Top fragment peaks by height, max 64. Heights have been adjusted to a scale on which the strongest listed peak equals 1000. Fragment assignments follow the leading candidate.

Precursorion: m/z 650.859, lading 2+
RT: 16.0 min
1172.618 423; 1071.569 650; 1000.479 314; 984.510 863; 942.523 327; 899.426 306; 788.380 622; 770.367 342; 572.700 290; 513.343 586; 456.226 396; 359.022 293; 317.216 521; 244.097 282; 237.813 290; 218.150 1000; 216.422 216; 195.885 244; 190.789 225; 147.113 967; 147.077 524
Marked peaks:
147.11	y1
218.15	y2
317.22	y3
513.34	y5
942.52	y9
1071.57	y10
1172.62	y11
788.38	b7
984.51	b9
770.37	b7-H2O
Top hit: KTEAQETPVVAK (0.99)
Mods: none
Molecular formula: C56H97N15O20
Monoisotopic mass: 1299.7034 Da
Backbone bonds with an ion: 7 of 11
Order not shown by the fragments: A4-T7, P8-V9

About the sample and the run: Sample conditions: organism: Plasmodium falciparum. Digest: trypsin. Which fragmentation method? HCD.